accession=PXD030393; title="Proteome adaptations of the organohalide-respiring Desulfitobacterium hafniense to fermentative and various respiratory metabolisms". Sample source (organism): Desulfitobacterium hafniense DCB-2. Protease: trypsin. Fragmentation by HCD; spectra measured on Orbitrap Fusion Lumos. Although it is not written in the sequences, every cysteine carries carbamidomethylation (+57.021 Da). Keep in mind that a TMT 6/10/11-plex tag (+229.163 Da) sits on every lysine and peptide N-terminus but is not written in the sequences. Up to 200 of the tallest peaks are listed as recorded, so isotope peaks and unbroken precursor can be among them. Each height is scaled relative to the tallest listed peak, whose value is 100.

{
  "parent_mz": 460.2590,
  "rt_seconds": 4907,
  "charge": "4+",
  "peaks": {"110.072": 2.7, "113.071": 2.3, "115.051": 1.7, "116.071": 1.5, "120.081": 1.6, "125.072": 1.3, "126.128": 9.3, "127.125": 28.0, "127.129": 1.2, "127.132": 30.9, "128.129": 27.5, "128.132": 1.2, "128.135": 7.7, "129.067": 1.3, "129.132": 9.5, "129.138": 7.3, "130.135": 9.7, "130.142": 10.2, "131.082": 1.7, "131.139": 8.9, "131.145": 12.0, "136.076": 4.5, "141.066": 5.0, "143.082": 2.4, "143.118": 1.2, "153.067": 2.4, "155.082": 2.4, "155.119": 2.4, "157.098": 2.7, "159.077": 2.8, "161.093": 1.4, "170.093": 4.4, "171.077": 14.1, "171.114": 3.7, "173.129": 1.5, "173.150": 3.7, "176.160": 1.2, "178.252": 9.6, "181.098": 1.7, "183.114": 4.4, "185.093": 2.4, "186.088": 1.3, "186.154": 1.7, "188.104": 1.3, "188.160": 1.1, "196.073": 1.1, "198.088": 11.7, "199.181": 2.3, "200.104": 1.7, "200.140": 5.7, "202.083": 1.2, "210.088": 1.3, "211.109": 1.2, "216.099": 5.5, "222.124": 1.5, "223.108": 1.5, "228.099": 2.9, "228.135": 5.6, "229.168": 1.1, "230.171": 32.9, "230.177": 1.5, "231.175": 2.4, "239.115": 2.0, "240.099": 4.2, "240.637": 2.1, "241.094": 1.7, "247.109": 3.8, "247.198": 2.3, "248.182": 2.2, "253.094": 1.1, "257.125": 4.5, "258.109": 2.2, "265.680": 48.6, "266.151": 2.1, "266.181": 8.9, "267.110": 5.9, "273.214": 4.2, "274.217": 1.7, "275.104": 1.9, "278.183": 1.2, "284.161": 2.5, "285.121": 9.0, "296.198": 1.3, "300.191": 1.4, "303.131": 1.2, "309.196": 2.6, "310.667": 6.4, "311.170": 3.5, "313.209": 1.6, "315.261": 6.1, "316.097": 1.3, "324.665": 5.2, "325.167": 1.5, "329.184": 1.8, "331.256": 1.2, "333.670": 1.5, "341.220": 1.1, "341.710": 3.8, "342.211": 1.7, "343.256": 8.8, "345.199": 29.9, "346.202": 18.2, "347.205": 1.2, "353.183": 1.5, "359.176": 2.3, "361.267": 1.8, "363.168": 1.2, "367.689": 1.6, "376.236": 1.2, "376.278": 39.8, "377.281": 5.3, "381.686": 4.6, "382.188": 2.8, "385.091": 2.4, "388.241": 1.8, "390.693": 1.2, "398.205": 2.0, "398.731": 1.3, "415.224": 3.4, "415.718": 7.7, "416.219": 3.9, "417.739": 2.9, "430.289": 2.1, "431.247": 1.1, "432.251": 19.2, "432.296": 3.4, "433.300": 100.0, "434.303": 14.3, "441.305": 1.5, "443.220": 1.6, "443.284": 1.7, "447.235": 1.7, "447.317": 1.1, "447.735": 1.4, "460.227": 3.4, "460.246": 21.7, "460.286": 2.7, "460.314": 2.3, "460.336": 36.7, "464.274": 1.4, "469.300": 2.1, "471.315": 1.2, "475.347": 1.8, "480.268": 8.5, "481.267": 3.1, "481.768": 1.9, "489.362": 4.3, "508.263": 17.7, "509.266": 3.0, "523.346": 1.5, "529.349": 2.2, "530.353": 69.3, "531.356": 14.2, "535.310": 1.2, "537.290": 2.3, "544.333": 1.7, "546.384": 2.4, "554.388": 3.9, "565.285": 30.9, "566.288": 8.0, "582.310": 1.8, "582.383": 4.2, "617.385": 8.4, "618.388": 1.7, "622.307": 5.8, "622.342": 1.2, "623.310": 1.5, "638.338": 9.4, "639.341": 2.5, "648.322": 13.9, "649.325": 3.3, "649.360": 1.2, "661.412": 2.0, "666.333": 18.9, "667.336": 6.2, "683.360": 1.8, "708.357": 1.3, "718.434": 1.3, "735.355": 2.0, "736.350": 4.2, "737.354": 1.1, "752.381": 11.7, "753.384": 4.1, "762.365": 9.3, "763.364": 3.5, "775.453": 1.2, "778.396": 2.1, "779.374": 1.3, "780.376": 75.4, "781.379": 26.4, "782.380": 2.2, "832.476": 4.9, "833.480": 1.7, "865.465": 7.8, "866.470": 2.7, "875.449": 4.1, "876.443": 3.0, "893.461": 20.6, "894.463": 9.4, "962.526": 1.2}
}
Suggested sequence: DYGTNLIGGTSPGK [secure]
Modified residues: only the fixed ones
Mass error: +4.4 ppm
Protein match: CoA-binding domain protein (Dhaf_3087, B8G049)
Protein's organism: Desulfitobacterium hafniense
Residues whose order the peaks leave open: none
Peak labels: 376.278 -> y1; 433.300 -> y2; 530.353 -> y3; 265.680 -> y3^2; 617.385 -> y4; 309.196 -> y4^2; 718.434 -> y5; 775.453 -> y6; 832.476 -> y7; 345.199 -> b1; 508.263 -> b2; 565.285 -> b3; 666.333 -> b4; 780.376 -> b5; 893.461 -> b6; 300.191 -> y4-18^2; 464.274 -> y8-18^2; 648.322 -> b4-18; 762.365 -> b5-18; 875.449 -> b6-18; 480.268 -> a2; 537.290 -> a3; 638.338 -> a4; 752.381 -> a5; 865.465 -> a6; 115.051 -> int GG; 131.082 -> int GT-28; 141.066 -> int GT-18; 143.118 -> int IG-28; 155.082 -> int PG; 157.098 -> int SP-28; 159.077 -> int GT; 171.114 -> int IG; 185.093 -> int SP; 188.104 -> int TN-28; 198.088 -> int TN-18; 200.140 -> int NL-28; 216.099 -> int TN; 228.135 -> int NL; 303.131 -> int GGTS; 311.170 -> int TNL-18; 329.184 -> int TNL; 341.220 -> int NLI; 136.076 -> immonium Y; 230.171 -> tag ion; 126.128 -> reporter ion; 127.125 -> reporter ion; 127.129 -> reporter ion; 127.132 -> reporter ion; 128.129 -> reporter ion; 128.132 -> reporter ion; 128.135 -> reporter ion; 129.132 -> reporter ion; 129.138 -> reporter ion; 130.135 -> reporter ion; 130.142 -> reporter ion; 131.139 -> reporter ion; 131.145 -> reporter ion; 231.175 -> tag ion+i; 266.181 -> y3^2+i; 377.281 -> y1+i; 434.303 -> y2+i; 481.267 -> a2+i; 509.266 -> b2+i; 531.356 -> y3+i; 566.288 -> b3+i; 618.388 -> y4+i; 639.341 -> a4+i; 649.325 -> b4-18+i; 667.336 -> b4+i; 753.384 -> a5+i; 763.364 -> b5-18+i; 781.379 -> b5+i; 782.380 -> b5+2i; 833.480 -> y7+i; 866.470 -> a6+i; 894.463 -> b6+i